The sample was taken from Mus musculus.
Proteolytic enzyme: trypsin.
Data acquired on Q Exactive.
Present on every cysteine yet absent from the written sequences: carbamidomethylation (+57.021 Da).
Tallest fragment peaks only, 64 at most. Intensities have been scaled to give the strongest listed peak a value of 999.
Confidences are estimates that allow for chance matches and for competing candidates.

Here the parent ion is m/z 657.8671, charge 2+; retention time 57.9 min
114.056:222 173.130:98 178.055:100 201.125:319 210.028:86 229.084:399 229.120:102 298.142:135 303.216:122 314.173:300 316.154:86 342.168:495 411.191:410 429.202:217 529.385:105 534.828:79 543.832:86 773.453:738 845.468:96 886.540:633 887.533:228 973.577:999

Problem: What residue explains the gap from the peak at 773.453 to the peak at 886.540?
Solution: The gap is 113.087, which matches leucine or isoleucine (L/I), residue mass 113.084.

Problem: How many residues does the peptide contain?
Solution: 11 residues.

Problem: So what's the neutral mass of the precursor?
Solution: The m/z less the proton mass (1.00728), all multiplied by 2, is 1313.720 Da.

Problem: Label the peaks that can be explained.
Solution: 114.06 [b1], 173.13 [int(LS-CO)], 201.13 [int(LS)], 229.08 [b2], 229.12 [int(DL)], 298.14 [int(DLS-H2O)], 303.22 [y2], 314.17 [a3], 316.15 [int(DLS)], 342.17 [b3], 411.19 [b4-H2O], 429.20 [b4], 529.39 [y4], 534.83 [y9-H2O^2+], 543.83 [y9^2+], 773.45 [y6], 886.54 [y7], 973.58 [y8]

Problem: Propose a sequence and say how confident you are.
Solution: [+42.0106]-ADLSLDELIRK
Estimated confidence: 0.99

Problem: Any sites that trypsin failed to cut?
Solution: 1, namely after R10.

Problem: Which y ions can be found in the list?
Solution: y2, y4, y6, y7, y8 and y9.